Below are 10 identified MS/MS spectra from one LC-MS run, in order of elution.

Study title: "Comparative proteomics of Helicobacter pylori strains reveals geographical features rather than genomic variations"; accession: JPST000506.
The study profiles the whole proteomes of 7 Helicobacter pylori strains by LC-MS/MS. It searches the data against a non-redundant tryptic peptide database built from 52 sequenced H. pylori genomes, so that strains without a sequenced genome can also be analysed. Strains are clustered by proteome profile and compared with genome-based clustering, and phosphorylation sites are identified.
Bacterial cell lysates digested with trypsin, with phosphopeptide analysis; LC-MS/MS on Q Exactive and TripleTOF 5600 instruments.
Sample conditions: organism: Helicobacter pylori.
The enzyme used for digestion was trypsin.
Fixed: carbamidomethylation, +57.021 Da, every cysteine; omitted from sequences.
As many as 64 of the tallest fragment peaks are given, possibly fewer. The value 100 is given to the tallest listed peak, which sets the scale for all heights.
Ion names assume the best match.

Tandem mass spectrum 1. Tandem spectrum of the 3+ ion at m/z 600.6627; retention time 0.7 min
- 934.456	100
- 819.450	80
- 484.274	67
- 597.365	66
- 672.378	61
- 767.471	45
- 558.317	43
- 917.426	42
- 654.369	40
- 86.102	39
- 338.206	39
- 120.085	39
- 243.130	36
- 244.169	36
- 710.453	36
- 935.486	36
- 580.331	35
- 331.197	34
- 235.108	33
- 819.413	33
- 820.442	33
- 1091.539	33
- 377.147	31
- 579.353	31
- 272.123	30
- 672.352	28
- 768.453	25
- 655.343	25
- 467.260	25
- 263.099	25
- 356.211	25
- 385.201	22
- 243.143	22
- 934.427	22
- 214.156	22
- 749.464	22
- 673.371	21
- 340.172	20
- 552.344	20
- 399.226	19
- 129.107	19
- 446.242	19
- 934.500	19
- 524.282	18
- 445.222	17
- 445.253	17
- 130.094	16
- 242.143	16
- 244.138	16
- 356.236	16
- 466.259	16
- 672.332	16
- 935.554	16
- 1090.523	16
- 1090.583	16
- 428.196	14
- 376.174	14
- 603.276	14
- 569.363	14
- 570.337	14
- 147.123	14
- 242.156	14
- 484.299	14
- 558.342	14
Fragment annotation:
  244.169 y(2)
  331.197 y(3)
  558.317 y(5)
  672.378 y(6)
  819.450 y(7)
  934.456 y(8)
  242.156 b(2)
  484.274 b(4)
  597.365 b(5)
  710.453 b(6)
  767.471 b(7)
  654.369 y(6)-H2O
  655.343 y(6)-NH3
  917.426 y(8)-NH3
  338.206 b(3)-NH3
  466.259 b(4)-H2O
  467.260 b(4)-NH3
  579.353 b(5)-H2O
  580.331 b(5)-NH3
  749.464 b(7)-H2O
  214.156 a(2)
  377.147 int DFN
Best hit: QILELIGVDFNLNSPK
Confidence: confident, 99%
Matched intensity: 50%
From protein: DNA polymerase I (polA, P56105)
Residues whose order the peaks leave open: Q1-I2, L3-E4, L12-N13, P15-K16

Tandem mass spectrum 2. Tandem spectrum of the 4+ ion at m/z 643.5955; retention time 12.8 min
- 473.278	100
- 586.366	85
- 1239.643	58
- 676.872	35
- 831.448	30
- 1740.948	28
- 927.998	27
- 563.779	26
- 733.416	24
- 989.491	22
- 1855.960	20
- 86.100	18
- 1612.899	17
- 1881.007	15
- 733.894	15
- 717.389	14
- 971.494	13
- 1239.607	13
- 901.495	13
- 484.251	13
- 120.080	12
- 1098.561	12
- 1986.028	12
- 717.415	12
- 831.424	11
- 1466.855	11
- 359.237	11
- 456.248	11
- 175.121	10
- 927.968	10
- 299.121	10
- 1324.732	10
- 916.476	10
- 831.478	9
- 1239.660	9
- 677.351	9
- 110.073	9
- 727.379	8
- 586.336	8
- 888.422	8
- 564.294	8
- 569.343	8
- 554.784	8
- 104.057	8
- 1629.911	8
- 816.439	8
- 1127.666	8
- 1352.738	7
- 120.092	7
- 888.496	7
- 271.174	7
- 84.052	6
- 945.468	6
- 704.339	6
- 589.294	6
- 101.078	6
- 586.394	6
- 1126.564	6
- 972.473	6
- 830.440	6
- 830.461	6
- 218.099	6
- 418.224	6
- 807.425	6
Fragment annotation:
  175.121 y(1)
  359.237 y(3)
  473.278 y(4)
  586.366 y(5)
  717.415 y(6)
  831.448 y(7)
  989.491 b(8)
  1126.564 b(9)
  563.779 b(9)++
  1239.643 b(10)
  1352.738 b(11)
  676.872 b(11)++
  733.416 b(12)++
  1612.899 b(13)
  1740.948 b(14)
  927.998 b(15)++
  1986.028 b(16)
  271.174 y(2)-NH3
  456.248 y(4)-NH3
  569.343 y(5)-NH3
  971.494 b(8)-H2O
  972.473 b(8)-NH3
  554.784 b(9)-H2O++
  1098.561 b(18)-NH3++
  1324.732 a(11)
  110.073 imm H
  120.080 imm F
Best hit: FIQRDEVTHLILFQNMINALR
Confidence: confident, 99%
Matched intensity: 64%
From protein: Ribonucleoside-diphosphate reductase subunit beta (nrdB, P55983)
Residues whose order the peaks leave open: F1-T8, A19-L20
Further peaks fit a co-eluting peptide: FTGVGGQGVLLAGEILAEAK [z=3] - b(8) 704.339, y(8) 830.461, y(9) 901.495, y(11) 1127.666

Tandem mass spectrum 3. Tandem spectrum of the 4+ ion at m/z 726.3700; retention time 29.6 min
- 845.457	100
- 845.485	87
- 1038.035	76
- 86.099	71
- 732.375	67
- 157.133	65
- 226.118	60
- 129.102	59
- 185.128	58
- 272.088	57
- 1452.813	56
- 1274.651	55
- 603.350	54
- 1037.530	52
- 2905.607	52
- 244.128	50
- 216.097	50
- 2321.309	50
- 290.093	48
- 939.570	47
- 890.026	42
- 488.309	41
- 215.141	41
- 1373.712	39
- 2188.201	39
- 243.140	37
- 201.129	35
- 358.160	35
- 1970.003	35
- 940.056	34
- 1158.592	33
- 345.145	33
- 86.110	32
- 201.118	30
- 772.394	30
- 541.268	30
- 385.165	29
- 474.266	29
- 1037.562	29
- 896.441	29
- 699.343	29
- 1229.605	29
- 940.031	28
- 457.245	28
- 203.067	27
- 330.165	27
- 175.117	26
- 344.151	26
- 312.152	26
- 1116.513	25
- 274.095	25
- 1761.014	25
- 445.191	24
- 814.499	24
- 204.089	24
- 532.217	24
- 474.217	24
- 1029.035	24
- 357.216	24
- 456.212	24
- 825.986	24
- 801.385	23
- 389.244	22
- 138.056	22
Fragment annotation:
  389.244 y(3)
  488.309 y(4)
  603.350 y(5)
  732.375 y(6)
  845.485 y(7)
  1274.651 y(11)
  1373.712 y(12)
  1037.530 y(18)++
  1158.592 y(20)++
  185.128 b(2)
  474.217 b(5)
  129.102 y(1)-H2O
  1970.003 y(17)-NH3
  1029.035 y(18)-NH3++
  456.212 b(5)-H2O
  157.133 a(2)
  312.152 int SLE-H2O
  330.165 int SLE
  358.160 int EID
  445.191 int DSLE
  86.099 imm L/I
  1038.035 y(18)++ isotope
Best hit: IASDSLEISQEIDKVSNDILEDVNKK
Confidence: fairly confident, 90%
Matched intensity: 40%
Residues whose order the peaks leave open: I1-A2, S3-S5, E7-I8, S9-K14, S16-I19, N24-K26

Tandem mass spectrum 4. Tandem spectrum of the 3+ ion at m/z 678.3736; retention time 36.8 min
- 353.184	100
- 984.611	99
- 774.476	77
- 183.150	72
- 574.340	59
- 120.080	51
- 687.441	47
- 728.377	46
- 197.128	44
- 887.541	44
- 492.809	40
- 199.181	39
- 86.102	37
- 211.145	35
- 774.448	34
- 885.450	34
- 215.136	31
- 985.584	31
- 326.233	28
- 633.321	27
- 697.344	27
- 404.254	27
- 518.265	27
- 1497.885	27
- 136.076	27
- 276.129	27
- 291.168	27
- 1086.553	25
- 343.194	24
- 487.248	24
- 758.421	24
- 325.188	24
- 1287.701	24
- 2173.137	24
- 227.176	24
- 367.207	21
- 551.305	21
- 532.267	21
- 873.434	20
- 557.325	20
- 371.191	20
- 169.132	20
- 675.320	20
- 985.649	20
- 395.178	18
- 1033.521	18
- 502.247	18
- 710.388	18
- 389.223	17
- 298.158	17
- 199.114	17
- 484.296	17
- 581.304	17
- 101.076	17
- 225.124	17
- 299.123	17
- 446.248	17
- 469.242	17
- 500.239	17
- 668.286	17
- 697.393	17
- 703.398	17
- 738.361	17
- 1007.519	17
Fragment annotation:
  291.168 y(3)
  404.254 y(4)
  687.441 y(7)
  774.476 y(8)
  887.541 y(9)
  984.611 y(10)
  492.809 y(10)++
  371.191 b(3)
  518.265 b(4)
  557.325 y(6)-NH3
  484.296 y(10)-NH3++
  1497.885 y(15)-H2O
  225.124 b(2)-H2O
  353.184 b(3)-H2O
  710.388 b(6)-H2O
  873.434 b(7)-H2O
  215.136 a(2)
  343.194 a(3)
  183.150 int PL-CO
  199.181 int LI-CO
  211.145 int PL
  227.176 int LI
  120.080 imm F
  136.076 imm Y
Best hit: ELQFPLYGTPLSLGLIGSK
Confidence: fairly confident, 90%
Matched intensity: 49%
From protein: Ribonuclease J (rnj, P56185)
Residues whose order the peaks leave open: E1-Q3, P5-T9, L13-L15, G17-K19

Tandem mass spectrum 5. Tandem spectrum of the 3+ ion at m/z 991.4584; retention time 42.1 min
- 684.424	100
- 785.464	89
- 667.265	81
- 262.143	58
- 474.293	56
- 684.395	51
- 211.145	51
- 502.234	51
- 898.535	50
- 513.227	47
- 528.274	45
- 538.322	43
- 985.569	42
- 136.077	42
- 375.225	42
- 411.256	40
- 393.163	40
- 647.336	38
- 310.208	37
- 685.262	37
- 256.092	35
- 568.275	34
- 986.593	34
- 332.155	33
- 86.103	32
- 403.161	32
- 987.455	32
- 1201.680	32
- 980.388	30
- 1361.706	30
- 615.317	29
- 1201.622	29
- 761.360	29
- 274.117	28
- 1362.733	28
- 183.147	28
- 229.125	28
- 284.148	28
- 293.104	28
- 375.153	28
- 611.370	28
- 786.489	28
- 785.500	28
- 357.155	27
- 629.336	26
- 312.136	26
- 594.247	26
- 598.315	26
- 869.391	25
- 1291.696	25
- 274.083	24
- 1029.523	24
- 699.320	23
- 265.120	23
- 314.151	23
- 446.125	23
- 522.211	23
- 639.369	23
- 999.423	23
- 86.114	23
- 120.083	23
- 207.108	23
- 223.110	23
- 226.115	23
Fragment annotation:
  262.143 y(2)
  375.225 y(3)
  474.293 y(4)
  684.424 y(6)
  785.464 y(7)
  1201.680 y(11)
  1361.706 y(12)
  256.092 b(3)-H2O
  403.161 b(4)-H2O
  667.265 b(6)-H2O
  538.322 int PIVLD
  120.083 imm F
  136.077 imm Y
Best hit: EGSFYTPSFITSYMCSESITPIVLDK
Confidence: fairly confident, 90%
Matched intensity: 30%
Residues whose order the peaks leave open: E1-M14, S16-I19, P21-I22, D25-K26

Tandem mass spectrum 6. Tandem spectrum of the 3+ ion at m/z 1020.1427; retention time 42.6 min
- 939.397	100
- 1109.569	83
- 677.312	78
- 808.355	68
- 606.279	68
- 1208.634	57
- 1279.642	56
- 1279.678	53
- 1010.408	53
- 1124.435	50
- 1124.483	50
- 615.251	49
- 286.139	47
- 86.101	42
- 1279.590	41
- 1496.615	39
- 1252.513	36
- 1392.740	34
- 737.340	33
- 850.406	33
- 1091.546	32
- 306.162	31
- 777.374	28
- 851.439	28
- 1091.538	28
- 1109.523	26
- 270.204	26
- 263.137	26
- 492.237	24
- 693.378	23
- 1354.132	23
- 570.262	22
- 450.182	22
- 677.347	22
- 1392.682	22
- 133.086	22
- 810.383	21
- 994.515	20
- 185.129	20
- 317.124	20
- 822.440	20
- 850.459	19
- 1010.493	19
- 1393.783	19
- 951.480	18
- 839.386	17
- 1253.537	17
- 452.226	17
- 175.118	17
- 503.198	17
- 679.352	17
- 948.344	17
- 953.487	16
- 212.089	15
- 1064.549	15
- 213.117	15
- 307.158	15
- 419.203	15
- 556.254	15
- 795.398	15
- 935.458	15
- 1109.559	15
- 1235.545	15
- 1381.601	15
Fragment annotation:
  175.118 y(1)
  306.162 y(2)
  492.237 y(3)
  606.279 y(4)
  677.312 y(5)
  808.355 y(6)
  939.397 y(7)
  1124.483 y(9)
  1381.601 y(11)
  1496.615 y(12)
  286.139 b(3)
  951.480 b(9)
  1109.559 b(11)
  1208.634 b(12)
  1279.678 b(13)
  1392.740 b(14)
  1091.546 b(11)-H2O
  452.226 int LSNH
Best hit: GVELSNHLTSAVALIGDEQNAMMANWMR
Confidence: confident, 98%
Matched intensity: 39%
From protein: Chaperone protein HtpG (htpG, A0AAE7DTZ8)
Residues whose order the peaks leave open: G1-E3, L4-T9, S10-A11, I15-G16, E18-Q19, N20-A21

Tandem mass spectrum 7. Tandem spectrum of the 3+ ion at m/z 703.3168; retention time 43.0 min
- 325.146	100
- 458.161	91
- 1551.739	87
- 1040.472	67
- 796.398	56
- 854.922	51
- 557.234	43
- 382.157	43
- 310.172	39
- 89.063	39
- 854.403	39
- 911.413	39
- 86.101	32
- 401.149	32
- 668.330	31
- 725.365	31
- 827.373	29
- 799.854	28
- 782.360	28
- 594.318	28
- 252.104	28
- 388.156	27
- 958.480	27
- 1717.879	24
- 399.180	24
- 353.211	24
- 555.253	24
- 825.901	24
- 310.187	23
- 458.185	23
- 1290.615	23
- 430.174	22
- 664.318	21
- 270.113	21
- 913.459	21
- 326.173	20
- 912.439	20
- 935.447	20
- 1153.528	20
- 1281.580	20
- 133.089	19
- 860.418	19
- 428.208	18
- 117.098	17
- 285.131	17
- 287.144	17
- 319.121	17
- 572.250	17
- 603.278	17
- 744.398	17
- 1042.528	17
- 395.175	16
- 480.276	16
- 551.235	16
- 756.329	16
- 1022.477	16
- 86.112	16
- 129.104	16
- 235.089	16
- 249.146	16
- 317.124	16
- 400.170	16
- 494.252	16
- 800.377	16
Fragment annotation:
  310.172 y(2)
  480.276 y(4)
  594.318 y(5)
  725.365 y(6)
  796.398 y(7)
  911.413 y(8)
  1040.472 y(9)
  1290.615 y(11)
  1551.739 y(13)
  825.901 y(14)++
  854.403 y(15)++
  270.113 b(3)
  401.149 b(4)
  557.234 b(6)
  1022.477 y(9)-H2O
  317.124 int AMN
Best hit: [-17.0265]-QSAMGVFNHIEDAMNAVYK
Confidence: confident, 99%
Matched intensity: 32%
Residues whose order the peaks leave open: Q1-A3, F7-N8, H9-I10, A16-V17, Y18-K19

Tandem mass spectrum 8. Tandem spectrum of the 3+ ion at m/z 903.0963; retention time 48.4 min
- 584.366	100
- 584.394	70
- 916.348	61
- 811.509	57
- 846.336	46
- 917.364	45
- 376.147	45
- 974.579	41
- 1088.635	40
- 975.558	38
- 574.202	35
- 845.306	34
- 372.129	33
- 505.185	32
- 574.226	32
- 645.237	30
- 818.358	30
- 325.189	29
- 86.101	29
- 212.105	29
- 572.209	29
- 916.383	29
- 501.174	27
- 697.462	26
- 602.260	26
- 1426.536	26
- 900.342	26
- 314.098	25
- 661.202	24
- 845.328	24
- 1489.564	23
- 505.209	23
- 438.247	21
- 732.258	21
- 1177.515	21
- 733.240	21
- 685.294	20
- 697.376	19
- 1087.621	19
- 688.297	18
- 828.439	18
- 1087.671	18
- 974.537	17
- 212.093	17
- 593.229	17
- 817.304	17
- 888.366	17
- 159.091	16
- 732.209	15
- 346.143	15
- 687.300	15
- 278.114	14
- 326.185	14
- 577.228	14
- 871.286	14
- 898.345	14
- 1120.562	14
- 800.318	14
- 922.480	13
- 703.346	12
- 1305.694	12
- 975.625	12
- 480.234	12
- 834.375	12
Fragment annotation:
  584.366 y(5)
  697.462 y(6)
  811.509 y(7)
  974.579 y(8)
  1087.671 y(9)
  372.129 b(3)
  661.202 b(5)
  732.258 b(6)
  845.328 b(7)
  916.348 b(8)
  898.345 b(8)-H2O
  1489.564 b(13)-H2O
  888.366 a(8)
  325.189 int NLP
  501.174 int PNCE
  685.294 int PNCEAI
Best hit: CPNCEAIAPYDESLLYNLPNLLK
Confidence: fairly confident, 90%
Matched intensity: 32%
Residues whose order the peaks leave open: C1-N3, C4-E5, P9-L14, P19-K23

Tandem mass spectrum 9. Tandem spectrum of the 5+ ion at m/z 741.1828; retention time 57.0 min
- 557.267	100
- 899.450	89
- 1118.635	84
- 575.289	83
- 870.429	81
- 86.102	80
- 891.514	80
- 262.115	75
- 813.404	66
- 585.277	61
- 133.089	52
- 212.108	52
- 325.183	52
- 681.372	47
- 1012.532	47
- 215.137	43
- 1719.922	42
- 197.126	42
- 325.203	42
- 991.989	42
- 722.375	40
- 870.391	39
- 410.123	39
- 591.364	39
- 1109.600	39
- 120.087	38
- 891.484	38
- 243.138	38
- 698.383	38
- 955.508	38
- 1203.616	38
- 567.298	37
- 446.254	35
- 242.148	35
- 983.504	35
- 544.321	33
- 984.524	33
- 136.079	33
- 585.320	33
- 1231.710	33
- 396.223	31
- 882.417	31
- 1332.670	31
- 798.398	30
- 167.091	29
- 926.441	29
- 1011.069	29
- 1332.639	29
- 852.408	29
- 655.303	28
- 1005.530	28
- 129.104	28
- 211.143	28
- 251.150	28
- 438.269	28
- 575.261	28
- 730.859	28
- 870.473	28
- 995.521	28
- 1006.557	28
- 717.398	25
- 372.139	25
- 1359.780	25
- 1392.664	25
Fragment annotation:
  544.321 y(4)
  681.372 y(5)
  891.514 y(7)
  446.254 y(7)++
  1118.635 y(9)
  1231.710 y(10)
  1359.780 y(11)
  1719.922 y(14)
  1011.069 y(17)++
  243.138 b(2)
  575.289 b(5)
  899.450 b(8)
  1012.532 b(9)
  557.267 b(5)-H2O
  655.303 b(6)-NH3
  882.417 b(8)-NH3
  995.521 b(9)-NH3
  215.137 a(2)
  325.183 int PLN
  396.223 int NAPL
  438.269 int PLNI
Best hit: EIFNAPLNIIANPNCSTIQMTQILNPLHLHFK
Confidence: fairly confident, 90%
Matched intensity: 38%
From protein: Aspartate-semialdehyde dehydrogenase (asd, O25801)
Residues whose order the peaks leave open: E1-I2, F3-A5, P6-N8, I10-C15, S16-I18, Q19-T21, L24-N25, P26-L27, L29-K32

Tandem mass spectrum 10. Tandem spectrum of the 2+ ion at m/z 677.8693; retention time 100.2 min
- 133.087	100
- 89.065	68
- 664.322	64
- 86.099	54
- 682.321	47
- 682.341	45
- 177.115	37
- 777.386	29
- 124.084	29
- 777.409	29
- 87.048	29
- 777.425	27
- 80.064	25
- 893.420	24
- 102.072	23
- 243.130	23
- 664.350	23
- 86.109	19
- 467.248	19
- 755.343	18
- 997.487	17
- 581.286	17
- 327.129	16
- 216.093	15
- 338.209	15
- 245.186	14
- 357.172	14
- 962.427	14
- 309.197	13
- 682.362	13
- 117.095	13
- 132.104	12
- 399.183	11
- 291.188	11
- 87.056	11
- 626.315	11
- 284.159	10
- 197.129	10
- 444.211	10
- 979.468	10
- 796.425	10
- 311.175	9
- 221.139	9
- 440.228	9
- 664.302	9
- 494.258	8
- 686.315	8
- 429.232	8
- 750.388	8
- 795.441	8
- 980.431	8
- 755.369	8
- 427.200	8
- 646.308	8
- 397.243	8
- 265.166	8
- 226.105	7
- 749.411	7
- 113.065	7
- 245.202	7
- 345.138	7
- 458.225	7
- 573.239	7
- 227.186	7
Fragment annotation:
  132.104 y(1)
  245.186 y(2)
  338.209 b(3)
  467.248 b(4)
  581.286 b(5)
  682.341 b(6)
  997.487 b(9)
  664.322 b(6)-H2O
  777.409 b(7)-H2O
  893.420 b(8)-NH3
  979.468 b(9)-H2O
  197.129 a(2)
  327.129 int ENT-H2O
  345.138 int ENT
  429.232 int IDSL
  444.211 int NTID
  458.225 int LENT
  86.099 imm L/I
  87.056 imm N
Best hit: [-17.0265]-QILENTIDSLIL
Confidence: confident, 99%
Matched intensity: 33%
Residues whose order the peaks leave open: Q1-L3, I7-S9